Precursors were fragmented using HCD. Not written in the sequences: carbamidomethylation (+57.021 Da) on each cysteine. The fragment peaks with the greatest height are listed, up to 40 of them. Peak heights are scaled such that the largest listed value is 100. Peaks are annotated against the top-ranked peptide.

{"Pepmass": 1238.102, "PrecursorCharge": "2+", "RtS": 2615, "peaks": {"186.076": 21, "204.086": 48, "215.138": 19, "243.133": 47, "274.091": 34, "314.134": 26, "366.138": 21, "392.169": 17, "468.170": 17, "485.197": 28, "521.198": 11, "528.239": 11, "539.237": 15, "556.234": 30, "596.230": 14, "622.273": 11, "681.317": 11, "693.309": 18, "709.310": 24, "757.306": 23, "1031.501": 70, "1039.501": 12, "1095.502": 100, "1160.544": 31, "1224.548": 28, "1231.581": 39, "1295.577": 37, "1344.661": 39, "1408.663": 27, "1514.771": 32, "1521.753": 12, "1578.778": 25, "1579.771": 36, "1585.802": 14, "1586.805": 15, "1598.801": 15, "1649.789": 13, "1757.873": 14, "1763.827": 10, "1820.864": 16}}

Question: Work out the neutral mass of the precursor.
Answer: 2474.189 Da, found by subtracting 1.00728 from the m/z and multiplying the difference by 2.

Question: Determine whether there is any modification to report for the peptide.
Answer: Yes, the following: oxidation on M19.

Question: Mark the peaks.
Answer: y3 = 392.169 | y4 = 539.237 | y6 = 757.306 | y9 = 1095.502 | y10 = 1224.548 | y11 = 1295.577 | y12 = 1408.663 | y13 = 1521.753 | y14 = 1578.778 | y15 = 1649.789 | y16 = 1763.827 | y17 = 1820.864 | b2 = 243.133 | y5-CH4SO = 622.273 | y6-CH4SO = 693.309 | y9-CH4SO = 1031.501 | y10-CH4SO = 1160.544 | y11-CH4SO = 1231.581 | y12-CH4SO = 1344.661 | y14-CH4SO = 1514.771 | y15-CH4SO = 1585.802 | a2 = 215.138 | PTD internal = 314.134 | PTDGN internal = 485.197 | PTDGNA internal = 556.234 | y14 13C = 1579.771 | y15-CH4SO 13C = 1586.805

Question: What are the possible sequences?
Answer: LEVPTDGNAGLLAEPQIAM(ox)FCGR, probability 0.99

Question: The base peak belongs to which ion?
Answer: m/z 1095.502 is assigned as y9, that is, the last 9 residues (PQIAMFCGR), charge 1+.